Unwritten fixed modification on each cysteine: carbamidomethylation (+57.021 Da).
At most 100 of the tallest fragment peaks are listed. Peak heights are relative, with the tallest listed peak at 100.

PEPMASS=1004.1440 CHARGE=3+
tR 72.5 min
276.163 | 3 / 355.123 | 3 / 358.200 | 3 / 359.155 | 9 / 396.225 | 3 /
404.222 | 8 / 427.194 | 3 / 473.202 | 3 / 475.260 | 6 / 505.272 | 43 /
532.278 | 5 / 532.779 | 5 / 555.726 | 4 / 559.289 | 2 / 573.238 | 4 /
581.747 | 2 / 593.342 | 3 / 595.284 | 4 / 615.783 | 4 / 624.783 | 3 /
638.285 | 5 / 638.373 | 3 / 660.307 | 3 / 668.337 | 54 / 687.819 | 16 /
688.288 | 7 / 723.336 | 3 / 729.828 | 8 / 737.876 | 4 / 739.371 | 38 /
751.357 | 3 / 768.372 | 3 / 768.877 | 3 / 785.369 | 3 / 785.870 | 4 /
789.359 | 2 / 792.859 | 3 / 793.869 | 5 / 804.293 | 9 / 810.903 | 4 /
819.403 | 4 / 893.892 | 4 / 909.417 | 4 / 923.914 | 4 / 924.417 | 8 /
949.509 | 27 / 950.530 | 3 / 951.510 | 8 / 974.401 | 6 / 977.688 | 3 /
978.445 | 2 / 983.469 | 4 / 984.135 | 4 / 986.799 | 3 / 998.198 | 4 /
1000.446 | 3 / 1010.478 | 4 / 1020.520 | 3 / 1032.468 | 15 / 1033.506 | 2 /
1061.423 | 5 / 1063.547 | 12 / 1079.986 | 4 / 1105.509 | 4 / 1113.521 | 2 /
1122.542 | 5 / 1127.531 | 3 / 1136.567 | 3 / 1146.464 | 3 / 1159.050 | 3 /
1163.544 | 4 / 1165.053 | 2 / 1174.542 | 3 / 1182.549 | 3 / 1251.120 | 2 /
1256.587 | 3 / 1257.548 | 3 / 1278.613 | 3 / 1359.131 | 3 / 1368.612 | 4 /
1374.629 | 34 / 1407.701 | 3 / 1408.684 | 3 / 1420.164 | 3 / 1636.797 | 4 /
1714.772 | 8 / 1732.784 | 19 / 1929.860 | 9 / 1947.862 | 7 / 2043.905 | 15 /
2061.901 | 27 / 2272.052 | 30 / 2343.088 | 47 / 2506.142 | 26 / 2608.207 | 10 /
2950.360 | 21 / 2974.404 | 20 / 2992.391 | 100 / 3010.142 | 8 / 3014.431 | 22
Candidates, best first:
1. DAN[-17.0265]GHYYGISTIVTQENTNPLAYTQTR 65%
Explained peaks: 276.163 y2 | 359.155 int(TQE) | 396.225 int(NPLA) | 404.222 y3 | 427.194 int(NTNP) | 473.202 int(TQEN) | 475.260 y8^2 | 505.272 y4 | 532.278 y9^2 | 532.779 y9^2 13C | 573.238 b11-NH3^2 | 581.747 b11^2 | 638.285 b12^2 | 668.337 y5 | 687.819 b13^2 | 729.828 b14-NH3^2 | 739.371 y6 | 768.372 y13^2 | 768.877 y13^2 13C | 793.869 b15-NH3^2 | 804.293 b7 | 923.914 b17^2 | 924.417 b17^2 13C | 949.509 y8 | 974.401 b9 | 1061.423 b10 | 1063.547 y9 | 1079.986 b20^2 | 1127.531 b21-H2O^2 | 1163.544 b22-NH3^2 | 1257.548 b12-H2O | 1359.131 b25-H2O^2 | 1374.629 b13 | 1407.701 y12 | 1636.797 y14 | 1714.772 b16-H2O | 1732.784 b16 | 1929.860 b18-H2O | 1947.862 b18 | 2043.905 b19-H2O | 2061.901 b19 | 2272.052 b21 | 2343.088 b22 | 2506.142 b23

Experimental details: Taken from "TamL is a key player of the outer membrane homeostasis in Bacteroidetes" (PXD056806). Sample organism: Flavobacterium johnsoniae. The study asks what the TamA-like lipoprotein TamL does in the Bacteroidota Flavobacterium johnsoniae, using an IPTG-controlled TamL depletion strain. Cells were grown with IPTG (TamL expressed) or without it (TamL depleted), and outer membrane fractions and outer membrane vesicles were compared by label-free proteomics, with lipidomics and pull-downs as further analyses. Experimental condition: medium: CYE medium. enzyme=trypsin. The spectra were recorded on timsTOF Pro.